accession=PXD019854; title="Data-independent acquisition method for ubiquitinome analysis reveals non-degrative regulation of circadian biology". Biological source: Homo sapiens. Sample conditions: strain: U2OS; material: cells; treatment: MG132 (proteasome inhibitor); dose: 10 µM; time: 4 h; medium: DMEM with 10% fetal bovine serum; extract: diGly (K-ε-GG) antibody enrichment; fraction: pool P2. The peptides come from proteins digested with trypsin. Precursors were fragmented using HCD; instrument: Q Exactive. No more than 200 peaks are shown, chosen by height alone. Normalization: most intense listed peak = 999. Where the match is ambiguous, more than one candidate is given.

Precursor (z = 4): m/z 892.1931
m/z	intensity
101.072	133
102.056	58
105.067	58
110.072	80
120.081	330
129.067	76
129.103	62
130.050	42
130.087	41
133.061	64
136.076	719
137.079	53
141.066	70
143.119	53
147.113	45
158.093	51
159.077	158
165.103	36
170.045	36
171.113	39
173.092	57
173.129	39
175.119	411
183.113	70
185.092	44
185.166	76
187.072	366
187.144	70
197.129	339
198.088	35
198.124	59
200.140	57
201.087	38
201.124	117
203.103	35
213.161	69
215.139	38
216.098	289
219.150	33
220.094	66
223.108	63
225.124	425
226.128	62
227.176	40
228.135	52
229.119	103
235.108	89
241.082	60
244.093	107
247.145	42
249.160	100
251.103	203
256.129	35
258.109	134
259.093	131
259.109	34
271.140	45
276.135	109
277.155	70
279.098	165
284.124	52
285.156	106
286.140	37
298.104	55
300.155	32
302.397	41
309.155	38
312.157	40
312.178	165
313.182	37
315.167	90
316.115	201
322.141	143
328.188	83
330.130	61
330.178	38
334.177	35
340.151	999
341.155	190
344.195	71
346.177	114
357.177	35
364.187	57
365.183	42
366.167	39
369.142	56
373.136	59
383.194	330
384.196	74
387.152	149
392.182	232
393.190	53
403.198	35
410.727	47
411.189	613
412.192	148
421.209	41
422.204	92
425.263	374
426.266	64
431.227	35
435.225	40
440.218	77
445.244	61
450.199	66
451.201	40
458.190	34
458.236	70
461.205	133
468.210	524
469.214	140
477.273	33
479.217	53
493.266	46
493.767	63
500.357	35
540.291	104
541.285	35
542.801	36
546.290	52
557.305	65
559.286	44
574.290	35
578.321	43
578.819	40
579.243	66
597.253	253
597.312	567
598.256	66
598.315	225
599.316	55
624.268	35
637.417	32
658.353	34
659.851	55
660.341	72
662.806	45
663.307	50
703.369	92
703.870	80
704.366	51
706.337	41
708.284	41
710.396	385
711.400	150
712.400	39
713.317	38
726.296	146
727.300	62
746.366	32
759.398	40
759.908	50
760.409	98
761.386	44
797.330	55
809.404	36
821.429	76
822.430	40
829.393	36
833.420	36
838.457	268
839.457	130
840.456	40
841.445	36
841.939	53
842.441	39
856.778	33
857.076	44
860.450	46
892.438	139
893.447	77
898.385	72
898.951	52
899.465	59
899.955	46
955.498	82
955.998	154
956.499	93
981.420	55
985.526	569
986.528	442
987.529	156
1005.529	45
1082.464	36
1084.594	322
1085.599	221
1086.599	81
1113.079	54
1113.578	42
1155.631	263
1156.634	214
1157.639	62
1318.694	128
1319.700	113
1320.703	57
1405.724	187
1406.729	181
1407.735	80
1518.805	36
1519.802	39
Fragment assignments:
175.119 → y1 +R
312.178 → y2 +H
425.263 → y3 +L
540.291 → y4 +D
597.312 → y5 +G
710.396 → y6 +L
838.457 → y7 +Q
985.526 → y8 +F
493.266 → y8 2+
1084.594 → y9 +V
542.801 → y9 2+
1155.631 → y10 +A
578.321 → y10 2+
1318.694 → y11 +Y
659.851 → y11 2+
1405.724 → y12 +S
703.369 → y12 2+
1518.805 → y13 +L
759.908 → y13 2+
841.445 → y14 2+ +Y
898.951 → y15 2+ +D
955.498 → y16 2+ +L
225.124 → b2 +(pyro)-QL
340.151 → b3 +D
411.189 → b4 +A
468.210 → b5 +G
597.253 → b6 +E
726.296 → b7 +E
797.330 → b8 +A
898.385 → b9 +T
158.093 → y1-NH3
821.429 → y7-NH3
410.727 → y7-H2O 2+
322.141 → b3-H2O
450.199 → b5-H2O
579.243 → b6-H2O
708.284 → b7-H2O
981.420 → b10-H2O
1082.464 → b11-H2O
662.806 → b12-H2O 2+
197.129 → a2
312.157 → a3
383.194 → a4
440.218 → a5
129.067 → int. AG
143.119 → int. AV-CO
159.077 → int. DA-CO
171.113 → int. AV
173.092 → int. AT
173.129 → int. LS-CO
183.113 → int. LS-H2O
185.092 → int. TT-H2O
185.166 → int. VL-CO
187.072 → int. DA
198.088 → int. SQ-H2O
200.140 → int. QV-CO
201.087 → int. EA
201.124 → int. LS
203.103 → int. TT
213.161 → int. VL
216.098 → int. SQ
219.150 → int. VF-CO
223.108 → int. SY-CO
228.135 → int. QV
229.119 → int. LD
235.108 → int. YA
241.082 → int. EE-H2O
244.093 → int. DAG
247.145 → int. VF
249.160 → int. YL-CO
251.103 → int. SY
258.109 → int. AGE
259.093 → int. EE
276.135 → int. FQ
277.155 → int. YL
279.098 → int. DY
286.140 → int. LGD
298.104 → int. GEE-H2O
300.155 → int. LDA
315.167 → int. SQV
316.115 → int. GEE
328.188 → int. VLD
330.130 → int. EEA
330.178 → int. K(gg)S
334.177 → int. YAV
344.195 → int. TK(gg)
346.177 → int. YLS-H2O
357.177 → int. LDAG
364.187 → int. YLS
373.136 → int. DAGE
387.152 → int. AGEE
392.182 → int. LDY
421.209 → int. SYAV
431.227 → int. TK(gg)S
435.225 → int. LSYA
445.244 → int. TTK(gg)
458.236 → int. K(gg)SQ
479.217 → int. DYLS
546.290 → int. TTTK(gg)
557.305 → int. K(gg)SQV
559.286 → int. TK(gg)SQ
101.072 → imm Q
102.056 → imm E
110.072 → imm H
120.081 → imm F
136.076 → imm Y
137.079 → imm Y isotope
226.128 → b2 isotope
313.182 → y2 isotope
341.155 → b3 isotope
384.196 → a4 isotope
393.190 → int. LDY isotope
412.192 → b4 isotope
426.266 → y3 isotope
451.201 → b5-H2O isotope
469.214 → b5 isotope
578.819 → y10 2+ isotope
598.256 → b6 isotope
598.315 → y5 isotope
599.316 → y5 2nd isotope
663.307 → b12-H2O 2+ isotope
703.870 → y12 2+ isotope
704.366 → y12 2+ 2nd isotope
711.400 → y6 isotope
712.400 → y6 2nd isotope
727.300 → b7 isotope
822.430 → y7-NH3 isotope
839.457 → y7 isotope
840.456 → y7 2nd isotope
841.939 → y14 2+ isotope
842.441 → y14 2+ 2nd isotope
955.998 → y16 2+ isotope
956.499 → y16 2+ 2nd isotope
986.528 → y8 isotope
987.529 → y8 2nd isotope
1085.599 → y9 isotope
1086.599 → y9 2nd isotope
1156.634 → y10 isotope
1157.639 → y10 2nd isotope
1319.700 → y11 isotope
1320.703 → y11 2nd isotope
1406.729 → y12 isotope
1407.735 → y12 2nd isotope
1519.802 → y13 isotope
ID: (pyro)-QLDAGEEATTTK(gg)SQVLDYLSYAVFQLGDLHR
Confidence in the match: almost certain
Modified residues: cyclisation to pyroglutamate on the N-terminus and a diglycine remnant of ubiquitin on K12
Chemical formula: C157H241N41O54
Monoisotopic mass: 3564.7373 Da
Precursor mass error: +1.7 ppm
Intensity explained: 87%
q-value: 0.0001
Protein match: Prolyl 4-hydroxylase subunit alpha-2 (P4HA2, O15460)
Residues: 195-225
Protein's organism: Homo sapiens
Precursor neutral mass: 3564.743 Da
Order taken from the database: Q1-L2, T10-V15